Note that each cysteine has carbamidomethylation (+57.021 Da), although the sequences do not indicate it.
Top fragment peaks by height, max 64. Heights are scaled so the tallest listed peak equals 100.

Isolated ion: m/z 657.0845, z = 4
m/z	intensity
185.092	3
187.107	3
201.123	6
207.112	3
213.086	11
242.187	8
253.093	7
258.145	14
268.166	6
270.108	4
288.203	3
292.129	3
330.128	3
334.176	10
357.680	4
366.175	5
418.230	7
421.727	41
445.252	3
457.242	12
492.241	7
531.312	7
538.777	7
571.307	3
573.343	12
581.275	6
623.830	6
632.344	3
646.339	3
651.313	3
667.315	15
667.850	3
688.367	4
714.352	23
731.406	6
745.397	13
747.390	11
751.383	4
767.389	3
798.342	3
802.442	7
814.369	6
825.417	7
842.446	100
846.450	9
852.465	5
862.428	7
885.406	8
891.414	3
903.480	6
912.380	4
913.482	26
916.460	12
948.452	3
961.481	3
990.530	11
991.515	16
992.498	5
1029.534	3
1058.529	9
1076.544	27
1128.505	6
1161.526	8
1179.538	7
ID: IKVDDYQETSISGIYAPGDVNGRK
Estimated probability: 0.90
Theoretical neutral mass: 2624.3082 Da; Explained intensity: 56%; Backbone bonds with an ion: 11 of 23; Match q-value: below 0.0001; Protein: Dihydrolipoyl dehydrogenase (lpdA, A0AAX1K1Q3); Residues: 404-427; Species: Streptococcus mutans; Neutral mass: 2624.309 Da
Explained peaks: 201.123 is internal SI, 242.187 is b2, 258.145 is internal ISG, 270.108 is internal PGD, 292.129 is internal YQ, 330.128 is internal VDD, 334.176 is internal GIY, 421.727 is y8++, 457.242 is y9++, 538.777 is y10++, 571.307 is b5, 573.343 is y5, 581.275 is b10-H2O++, 623.830 is y12++, 688.367 is y6, 745.397 is y7, 825.417 is y8-NH3, 842.446 is y8, 862.428 is b7, 913.482 is y9, 1058.529 is y10-H2O, 1076.544 is y10, 1179.538 is b10

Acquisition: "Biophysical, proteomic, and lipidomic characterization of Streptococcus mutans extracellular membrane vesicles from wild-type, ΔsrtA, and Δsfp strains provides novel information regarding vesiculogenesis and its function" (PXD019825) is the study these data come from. The sample derives from Streptococcus mutans serotype C. Sample details: material: cytoplasmic membrane; medium: Terleckyj defined medium; genotype: srtA deletion. Peptides were produced with trypsin as the protease. The spectra were recorded on Q Exactive HF.